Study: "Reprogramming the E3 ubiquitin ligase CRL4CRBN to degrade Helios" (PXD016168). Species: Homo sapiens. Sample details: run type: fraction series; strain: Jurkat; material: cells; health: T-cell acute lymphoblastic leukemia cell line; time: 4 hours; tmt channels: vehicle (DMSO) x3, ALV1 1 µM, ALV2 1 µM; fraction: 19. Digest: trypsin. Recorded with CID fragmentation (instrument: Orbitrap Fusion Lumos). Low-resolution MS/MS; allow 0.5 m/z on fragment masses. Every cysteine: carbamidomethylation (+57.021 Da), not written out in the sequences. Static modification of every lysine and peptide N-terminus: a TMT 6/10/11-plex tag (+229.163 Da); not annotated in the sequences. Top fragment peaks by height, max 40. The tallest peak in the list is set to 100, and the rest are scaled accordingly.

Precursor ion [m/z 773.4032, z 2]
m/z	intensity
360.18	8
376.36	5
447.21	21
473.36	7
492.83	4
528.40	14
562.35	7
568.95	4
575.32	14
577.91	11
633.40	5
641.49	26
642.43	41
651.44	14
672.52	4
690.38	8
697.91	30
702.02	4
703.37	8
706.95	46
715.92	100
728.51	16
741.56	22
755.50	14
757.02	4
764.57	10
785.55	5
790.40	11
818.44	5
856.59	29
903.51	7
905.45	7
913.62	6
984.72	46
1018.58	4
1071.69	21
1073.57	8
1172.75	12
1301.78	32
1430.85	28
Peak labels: {"y5": 562.35, "y6 +A": 633.40, "y7 +G": 690.38, "y9 +GA": 818.44, "y10 +S": 905.45, "y11 +L": 1018.58, "b3 +QGL": 528.40, "b4 +L": 641.49, "b5 +S": 728.51, "b6 +G": 785.55, "b7 +A": 856.59, "b8 +G": 913.62, "b9 +A": 984.72, "b10 +S": 1071.69, "b11 +T": 1172.75, "b12 +E": 1301.78, "b13 +E": 1430.85, "p-H2O^2+": 764.57}
ID: QGLLSGAGASTEEP [99%]
PTMs: only the fixed ones | Calculated monoisotopic mass: 1544.7885 Da | Precursor error: +2.2 ppm | Explained intensity: 42% | Backbone bonds with an ion: 11 of 13 | Protein match: Protein spinster homolog 3 (SPNS3, Q6ZMD2) | Location: 499-512 | Residues the ladder does not order: Q1-L3